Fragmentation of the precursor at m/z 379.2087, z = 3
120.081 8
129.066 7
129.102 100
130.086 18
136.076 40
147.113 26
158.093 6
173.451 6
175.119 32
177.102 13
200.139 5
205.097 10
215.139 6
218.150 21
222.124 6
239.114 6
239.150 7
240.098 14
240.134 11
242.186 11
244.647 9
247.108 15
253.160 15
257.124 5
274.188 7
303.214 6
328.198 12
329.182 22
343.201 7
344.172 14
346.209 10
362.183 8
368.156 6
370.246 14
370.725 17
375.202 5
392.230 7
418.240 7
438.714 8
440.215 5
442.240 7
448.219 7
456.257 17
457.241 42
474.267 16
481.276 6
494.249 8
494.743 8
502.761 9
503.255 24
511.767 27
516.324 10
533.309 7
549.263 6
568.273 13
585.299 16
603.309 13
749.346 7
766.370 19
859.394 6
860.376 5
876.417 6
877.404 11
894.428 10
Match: LKQYEQQAK
Conf.: very strong
Runners-up: none
Elemental formula: C50H82N14O16
Matched intensity: 61%
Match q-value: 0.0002
From protein: peptidylprolyl isomerase (tig, A0ABV1D2S4)
Residues: 234-242
Organism: Enterocloster hominis
Precursor neutral mass: 1134.604 Da
Order taken from the database: none
Peak annotations: 129.102: y1-H2O | 130.086: y1-NH3 | 136.076: Y immonium | 147.113: y1 | 200.139: y2-H2O | 218.150: y2 | 242.186: b2 | 257.124: int. QQ | 328.198: y3-H2O | 329.182: y3-NH3 | 346.209: y3 | 370.246: b3 | 438.714: y7-H2O++ | 456.257: y4-H2O | 457.241: y4-NH3 | 474.267: y4 | 502.761: y8-H2O++ | 503.255: y8-NH3++ | 511.767: y8++ | 533.309: b4 | 549.263: int. KQYE | 585.299: y5-H2O | 603.309: y5 | 749.346: y6-NH3 | 766.370: y6 | 876.417: y7-H2O | 877.404: y7-NH3 | 894.428: y7

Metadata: Sample details: material: cell lysate; treatment: vehicle (DMSO); time: 4 h. Digestion: trypsin. Instrument = Orbitrap Fusion.